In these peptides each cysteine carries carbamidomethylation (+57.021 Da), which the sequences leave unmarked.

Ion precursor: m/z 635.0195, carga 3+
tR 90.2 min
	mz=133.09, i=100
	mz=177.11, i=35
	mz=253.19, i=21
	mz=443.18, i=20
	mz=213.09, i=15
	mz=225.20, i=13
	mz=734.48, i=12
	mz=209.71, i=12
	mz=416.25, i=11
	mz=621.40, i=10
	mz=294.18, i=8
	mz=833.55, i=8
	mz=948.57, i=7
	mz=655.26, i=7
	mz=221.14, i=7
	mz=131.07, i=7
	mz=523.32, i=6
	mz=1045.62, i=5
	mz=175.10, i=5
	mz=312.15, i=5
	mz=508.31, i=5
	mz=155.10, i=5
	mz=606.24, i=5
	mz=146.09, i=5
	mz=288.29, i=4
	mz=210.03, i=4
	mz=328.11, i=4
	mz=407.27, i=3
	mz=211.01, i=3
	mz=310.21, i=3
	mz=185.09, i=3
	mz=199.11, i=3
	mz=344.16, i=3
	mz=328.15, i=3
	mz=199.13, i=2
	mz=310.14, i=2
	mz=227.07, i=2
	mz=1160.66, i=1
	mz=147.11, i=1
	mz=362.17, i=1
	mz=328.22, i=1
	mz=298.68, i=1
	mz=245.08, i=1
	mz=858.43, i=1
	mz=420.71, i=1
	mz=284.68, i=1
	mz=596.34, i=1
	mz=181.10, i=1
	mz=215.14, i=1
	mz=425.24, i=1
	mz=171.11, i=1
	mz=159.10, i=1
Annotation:
* 147.11 = y1
* 225.20 = a2
* 253.19 = b2
* 294.18 = y2
* 310.14 = int(PTE-H2O)
* 310.21 = int(LLT-H2O)
* 312.15 = int(PDV)
* 328.11 = int(DPD)
* 328.15 = int(PTE)
* 328.22 = int(LLT)
* 344.16 = int(YPT-H2O)
* 362.17 = int(YPT)
* 407.27 = y3
* 416.25 = b3
* 425.24 = int(PDVL)
* 443.18 = int(PTED)
* 508.31 = y4
* 523.32 = y9(2+)
* 596.34 = b5-H2O
* 621.40 = y5
* 655.26 = int(PTEDPD)
* 734.48 = y6
* 833.55 = y7
* 858.43 = b7
* 948.57 = y8
* 1045.62 = y9
* 1160.66 = y10
Peptide candidates:
#1 [+26.0157]-ILYPTEDPDVLLTIFK 0.85
Mods: an acetaldehyde adduct on the N-terminus; Monoisotopic mass: 1902.0390 Da; Precursor mass error: -1.2 ppm; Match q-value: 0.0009; Source protein: Phosphoribosylaminoimidazole-succinocarboxamide synthase (purC, P73471); Stretches of unproven order: I1-L2, P4-E6

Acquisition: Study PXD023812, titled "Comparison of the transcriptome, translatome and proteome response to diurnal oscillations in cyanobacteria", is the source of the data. The sample is from Synechocystis sp. PCC 6803 substr. GT-I. For digestion, trypsin was used. Mass spectrometer: Q Exactive HF. Fragmentation method: HCD.